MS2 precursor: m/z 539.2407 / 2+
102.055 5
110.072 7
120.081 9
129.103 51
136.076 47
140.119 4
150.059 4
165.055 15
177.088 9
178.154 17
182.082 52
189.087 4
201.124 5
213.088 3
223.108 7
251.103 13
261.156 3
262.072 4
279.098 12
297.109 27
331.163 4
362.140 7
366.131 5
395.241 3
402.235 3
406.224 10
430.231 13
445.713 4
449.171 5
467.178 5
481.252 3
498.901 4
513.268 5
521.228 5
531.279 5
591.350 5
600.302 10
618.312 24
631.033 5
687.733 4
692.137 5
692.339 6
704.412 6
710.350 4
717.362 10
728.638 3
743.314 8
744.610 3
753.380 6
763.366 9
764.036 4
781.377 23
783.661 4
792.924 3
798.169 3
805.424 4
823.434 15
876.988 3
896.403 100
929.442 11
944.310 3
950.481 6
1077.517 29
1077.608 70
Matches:
1. KSDVTSYDY, 0.99
PTMs: none; Elemental formula: C47H68N10O19; Theoretical neutral mass: 1076.4662 Da; Share of listed intensity explained: 49%; Bond coverage: 6 of 8; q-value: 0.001; Protein match: Beta-galactosidase-1-like protein 2 (GLB1L2, Q8IW92); Residues: 336-344; Organism: Homo sapiens; Measured neutral mass: 1076.467 Da; Order not shown by the fragments: K1-D3
Marked peaks: 136.076 Y immonium, 182.082 y1, 189.087 int. TS, 201.124 int. VT, 223.108 int. SY-28, 251.103 int. SY, 279.098 y2-18, 297.109 y2, 331.163 b3, 366.131 int. SYD, 402.235 a4, 430.231 b4, 467.178 int. TSYD, 513.268 b5-18, 531.279 b5, 600.302 b6-18, 618.312 b6, 753.380 a7, 763.366 b7-18, 781.377 b7, 896.403 b8

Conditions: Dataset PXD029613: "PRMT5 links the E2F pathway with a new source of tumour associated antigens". Organism: Homo sapiens. Proteolytic digestion was not part of the sample preparation. The instrument used was Orbitrap Fusion Lumos.